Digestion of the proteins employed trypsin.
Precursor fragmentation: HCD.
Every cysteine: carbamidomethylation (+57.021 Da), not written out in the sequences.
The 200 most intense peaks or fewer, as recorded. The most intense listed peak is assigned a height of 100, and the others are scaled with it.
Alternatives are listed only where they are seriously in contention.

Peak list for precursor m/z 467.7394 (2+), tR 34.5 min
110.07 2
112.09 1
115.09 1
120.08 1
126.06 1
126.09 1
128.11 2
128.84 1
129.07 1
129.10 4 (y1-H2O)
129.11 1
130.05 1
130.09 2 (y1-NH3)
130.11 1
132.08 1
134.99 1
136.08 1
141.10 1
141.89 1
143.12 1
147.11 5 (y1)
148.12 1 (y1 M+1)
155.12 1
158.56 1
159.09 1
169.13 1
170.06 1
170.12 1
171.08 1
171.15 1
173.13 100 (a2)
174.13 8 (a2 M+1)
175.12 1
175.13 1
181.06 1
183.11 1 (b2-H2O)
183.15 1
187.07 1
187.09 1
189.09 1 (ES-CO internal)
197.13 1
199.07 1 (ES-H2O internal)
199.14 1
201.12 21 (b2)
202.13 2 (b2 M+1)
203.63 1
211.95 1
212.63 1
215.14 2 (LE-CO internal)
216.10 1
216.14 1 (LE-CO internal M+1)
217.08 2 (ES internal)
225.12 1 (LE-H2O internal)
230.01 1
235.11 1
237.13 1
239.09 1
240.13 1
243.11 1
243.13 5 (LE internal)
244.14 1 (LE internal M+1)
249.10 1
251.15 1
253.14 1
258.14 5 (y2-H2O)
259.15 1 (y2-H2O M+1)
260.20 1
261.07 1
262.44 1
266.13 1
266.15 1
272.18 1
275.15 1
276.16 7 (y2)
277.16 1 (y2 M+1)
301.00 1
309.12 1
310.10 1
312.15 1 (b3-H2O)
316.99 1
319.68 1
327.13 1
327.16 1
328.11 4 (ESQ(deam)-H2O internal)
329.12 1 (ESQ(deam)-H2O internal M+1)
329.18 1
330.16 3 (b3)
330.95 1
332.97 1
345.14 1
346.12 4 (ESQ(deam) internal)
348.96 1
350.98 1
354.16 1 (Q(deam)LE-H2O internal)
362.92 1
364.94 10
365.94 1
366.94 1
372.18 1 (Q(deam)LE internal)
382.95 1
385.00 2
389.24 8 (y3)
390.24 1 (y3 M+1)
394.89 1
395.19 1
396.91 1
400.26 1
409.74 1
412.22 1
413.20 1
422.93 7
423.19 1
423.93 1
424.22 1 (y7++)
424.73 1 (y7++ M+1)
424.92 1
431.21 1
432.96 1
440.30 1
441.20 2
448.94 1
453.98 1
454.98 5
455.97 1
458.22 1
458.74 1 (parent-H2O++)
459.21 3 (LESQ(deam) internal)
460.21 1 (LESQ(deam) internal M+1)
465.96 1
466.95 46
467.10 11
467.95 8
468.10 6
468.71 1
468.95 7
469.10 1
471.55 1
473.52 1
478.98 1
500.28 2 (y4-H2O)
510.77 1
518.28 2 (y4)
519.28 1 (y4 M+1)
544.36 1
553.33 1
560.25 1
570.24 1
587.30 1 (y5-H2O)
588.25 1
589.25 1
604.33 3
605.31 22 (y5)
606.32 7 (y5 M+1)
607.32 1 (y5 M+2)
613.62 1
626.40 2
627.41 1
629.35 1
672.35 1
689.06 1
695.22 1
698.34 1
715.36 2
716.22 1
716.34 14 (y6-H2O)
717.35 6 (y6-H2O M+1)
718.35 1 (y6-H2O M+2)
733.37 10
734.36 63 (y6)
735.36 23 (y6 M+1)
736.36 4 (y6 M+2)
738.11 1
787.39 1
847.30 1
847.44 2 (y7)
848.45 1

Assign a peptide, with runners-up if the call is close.
SLESQ(deam)LEK
Probability: 0.99
Competing matches: -

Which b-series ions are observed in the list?
b2 and b3.

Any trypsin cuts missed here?
Zero.

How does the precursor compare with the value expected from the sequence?
The calculated m/z is 467.7400, so the error is -1.3 ppm.

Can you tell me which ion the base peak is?
Ion a2 is the peak at m/z 173.13: the first 2 residues (SL), charge 1+, minus CO.